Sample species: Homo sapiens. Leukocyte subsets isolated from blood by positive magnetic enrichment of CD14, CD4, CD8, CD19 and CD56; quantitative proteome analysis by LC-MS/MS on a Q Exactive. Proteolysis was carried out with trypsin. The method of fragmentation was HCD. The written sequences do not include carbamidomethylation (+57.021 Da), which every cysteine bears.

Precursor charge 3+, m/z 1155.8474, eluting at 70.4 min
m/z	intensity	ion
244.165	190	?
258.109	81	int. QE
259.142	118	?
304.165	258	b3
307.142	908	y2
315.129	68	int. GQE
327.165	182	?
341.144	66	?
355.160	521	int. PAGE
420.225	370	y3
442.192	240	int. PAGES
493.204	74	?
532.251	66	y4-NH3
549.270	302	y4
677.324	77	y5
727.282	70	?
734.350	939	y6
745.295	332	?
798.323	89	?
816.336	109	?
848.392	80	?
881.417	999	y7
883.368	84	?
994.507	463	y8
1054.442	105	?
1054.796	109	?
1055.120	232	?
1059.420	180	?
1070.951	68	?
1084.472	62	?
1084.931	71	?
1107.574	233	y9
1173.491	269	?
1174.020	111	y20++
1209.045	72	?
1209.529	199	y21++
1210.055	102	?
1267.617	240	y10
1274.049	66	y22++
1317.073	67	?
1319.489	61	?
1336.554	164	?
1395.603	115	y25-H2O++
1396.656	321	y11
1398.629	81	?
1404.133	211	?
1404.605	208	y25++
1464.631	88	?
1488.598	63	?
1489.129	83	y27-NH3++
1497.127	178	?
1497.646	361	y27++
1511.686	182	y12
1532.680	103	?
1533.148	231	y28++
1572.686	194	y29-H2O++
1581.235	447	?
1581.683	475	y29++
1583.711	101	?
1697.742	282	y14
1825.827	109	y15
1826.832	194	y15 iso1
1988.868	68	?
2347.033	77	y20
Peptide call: GFVPAGESSSEAGGEN[Deamidated]YKDADECLLFGQEICK [very likely]
Molecular formula: C147H221N37O56S2
Explained intensity: 68%
Neutral mass: 3464.520 Da
Order taken from the database: G1-V3, G6-E7, G13-Y17, D19-A20, C31-K32